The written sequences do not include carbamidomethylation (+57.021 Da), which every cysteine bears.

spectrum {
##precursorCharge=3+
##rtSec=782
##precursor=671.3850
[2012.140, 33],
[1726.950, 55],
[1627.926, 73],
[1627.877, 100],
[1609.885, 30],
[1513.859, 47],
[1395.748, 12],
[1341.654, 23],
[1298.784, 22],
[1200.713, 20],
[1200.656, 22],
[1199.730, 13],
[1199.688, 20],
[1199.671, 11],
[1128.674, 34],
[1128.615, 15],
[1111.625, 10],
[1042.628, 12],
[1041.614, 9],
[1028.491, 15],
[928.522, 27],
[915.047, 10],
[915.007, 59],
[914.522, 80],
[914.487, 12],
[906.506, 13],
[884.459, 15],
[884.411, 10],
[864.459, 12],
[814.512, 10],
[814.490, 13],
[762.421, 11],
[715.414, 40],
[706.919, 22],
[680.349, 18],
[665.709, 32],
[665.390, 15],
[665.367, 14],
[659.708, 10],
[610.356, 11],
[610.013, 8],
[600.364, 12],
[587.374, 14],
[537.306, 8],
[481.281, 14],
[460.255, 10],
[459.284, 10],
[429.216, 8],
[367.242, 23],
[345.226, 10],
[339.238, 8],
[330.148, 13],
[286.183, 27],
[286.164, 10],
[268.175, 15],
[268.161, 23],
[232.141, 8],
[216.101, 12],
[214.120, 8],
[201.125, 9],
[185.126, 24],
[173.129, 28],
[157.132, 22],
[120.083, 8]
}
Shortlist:
1. ALTVNTNVASLNVQKNLGR, probability 0.99
Mods: none; Formula: C85H150N28O28; Monoisotopic mass: 2011.1174 Da; Mass error: +7.8 ppm; Backbone bonds with an ion: 12 of 18; Measured neutral mass: 2011.133 Da; Stretches of unproven order: A1-L2, T6-V8, A9-S10, K15-N16, G18-R19
Annotated peaks: 232.141: y2, 345.226: y3, 587.374: y5, 715.414: y6, 814.490: y7, 928.522: y8, 1041.614: y9, 1199.688: y11, 1513.859: y14, 1627.877: y15, 1726.950: y16, 914.522: y17(2+), 185.126: b2, 1111.625: y10-17, 1395.748: y13-17, 1609.885: y15-18, 268.161: b3-18, 481.281: b5-18, 157.132: a2, 665.367: precursor-18(3+), 665.709: precursor-17(3+), 173.129: int(TV-28), 201.125: int(TV), 214.120: int(VN)

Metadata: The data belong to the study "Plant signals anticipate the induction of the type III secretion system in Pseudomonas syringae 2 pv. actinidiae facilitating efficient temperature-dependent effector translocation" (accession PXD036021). The material is from Pseudomonas syringae. Secretome of Pseudomonas syringae pv. actinidiae biovar 3 was compared after 24 h in hrp-inducing minimal medium with or without kiwifruit or tomato leaf extract. The study asks how plant signals and temperature affect type III secretion and protein secretion. Digested with trypsin. Instrument = TripleTOF 5600.